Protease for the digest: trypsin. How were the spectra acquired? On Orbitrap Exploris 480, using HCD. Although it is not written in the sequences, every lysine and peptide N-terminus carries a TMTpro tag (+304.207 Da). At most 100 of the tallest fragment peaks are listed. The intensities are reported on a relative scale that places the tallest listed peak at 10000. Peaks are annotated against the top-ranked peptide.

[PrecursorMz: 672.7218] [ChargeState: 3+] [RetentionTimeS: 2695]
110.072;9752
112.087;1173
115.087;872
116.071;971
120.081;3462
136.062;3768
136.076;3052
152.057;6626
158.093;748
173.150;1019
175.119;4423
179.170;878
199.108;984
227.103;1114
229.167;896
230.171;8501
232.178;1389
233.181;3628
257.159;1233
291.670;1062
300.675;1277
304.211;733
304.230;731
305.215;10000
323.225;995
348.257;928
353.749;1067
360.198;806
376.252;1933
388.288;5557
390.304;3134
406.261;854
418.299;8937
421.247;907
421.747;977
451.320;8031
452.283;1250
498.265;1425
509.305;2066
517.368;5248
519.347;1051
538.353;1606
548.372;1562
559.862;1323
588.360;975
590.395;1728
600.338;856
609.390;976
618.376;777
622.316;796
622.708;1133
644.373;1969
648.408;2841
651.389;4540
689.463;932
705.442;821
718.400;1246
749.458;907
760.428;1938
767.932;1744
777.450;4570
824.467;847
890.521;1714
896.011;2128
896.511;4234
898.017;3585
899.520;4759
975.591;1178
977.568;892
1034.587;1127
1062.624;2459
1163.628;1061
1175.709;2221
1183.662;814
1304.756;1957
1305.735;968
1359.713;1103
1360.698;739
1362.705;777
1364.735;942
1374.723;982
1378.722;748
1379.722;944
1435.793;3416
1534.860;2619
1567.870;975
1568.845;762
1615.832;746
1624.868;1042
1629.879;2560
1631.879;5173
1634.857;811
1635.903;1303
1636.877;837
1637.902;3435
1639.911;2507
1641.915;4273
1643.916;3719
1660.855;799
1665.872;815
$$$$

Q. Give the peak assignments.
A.
- 112.087: immonium R-17
- 304.211: y2^2
- 305.215: intact tag
- 353.749: y3^2
- 390.304: a1
- 418.299: b1
- 451.320: y1
- 517.368: b2
- 590.395: y2-17
- 648.408: b3
- 651.389: precursor-64^3
- 689.463: y3-17
- 749.458: a4
- 777.450: b4
- 975.591: y6-64
- 977.568: b6
- 1034.587: b7
- 1062.624: y7-64
- 1163.628: b8
- 1175.709: y8-64
- 1304.756: y9-64
- 1435.793: y10-64
- 1534.860: y11-64

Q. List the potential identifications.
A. LVMELSGEM(ox)VRK
Confidence: high, 99%
Close rivals: none close